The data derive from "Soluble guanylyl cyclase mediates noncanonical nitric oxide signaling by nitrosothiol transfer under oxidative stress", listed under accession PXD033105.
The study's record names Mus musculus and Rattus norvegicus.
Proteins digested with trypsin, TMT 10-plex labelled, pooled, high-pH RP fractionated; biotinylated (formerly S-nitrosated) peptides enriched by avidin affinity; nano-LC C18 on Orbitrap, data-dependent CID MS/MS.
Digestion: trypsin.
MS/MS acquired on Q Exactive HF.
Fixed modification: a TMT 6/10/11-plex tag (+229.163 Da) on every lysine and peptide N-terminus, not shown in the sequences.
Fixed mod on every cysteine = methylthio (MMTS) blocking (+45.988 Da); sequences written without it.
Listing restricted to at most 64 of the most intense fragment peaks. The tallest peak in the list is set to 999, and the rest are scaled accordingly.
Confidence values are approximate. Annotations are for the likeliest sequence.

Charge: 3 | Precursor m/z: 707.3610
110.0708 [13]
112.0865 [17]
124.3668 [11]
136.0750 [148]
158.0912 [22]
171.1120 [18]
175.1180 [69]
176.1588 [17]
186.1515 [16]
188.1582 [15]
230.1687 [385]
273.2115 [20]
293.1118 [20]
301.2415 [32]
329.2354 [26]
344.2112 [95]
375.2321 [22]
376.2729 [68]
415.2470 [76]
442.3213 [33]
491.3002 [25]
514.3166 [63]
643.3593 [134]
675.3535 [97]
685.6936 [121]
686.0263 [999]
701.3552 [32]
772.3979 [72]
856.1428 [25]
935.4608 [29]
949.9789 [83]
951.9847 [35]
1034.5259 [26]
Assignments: {"y1": 376.2729, "y2": 491.3002, "b1": 344.2112, "b2": 415.2470, "b3": 514.3166, "b4": 643.3593, "b5": 772.3979, "b6": 935.4608, "b7": 1034.5259, "parent-CH4SO 3+": 686.0263, "parent-H2O 3+": 701.3552, "Imm-R-NH3": 112.0865, "Imm-Y": 136.0750, "whole tag": 230.1687}
ID: NAVEEYVYEM[Oxidation]RDK
Certainty: very strong
Elemental formula: C87[13C]8H148N20[15N]2O30S
Calculated mass: 2119.0662 Da
Mass error: -2.3 ppm
Matched intensity: 76%
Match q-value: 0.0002
Precursor neutral mass: 2119.061 Da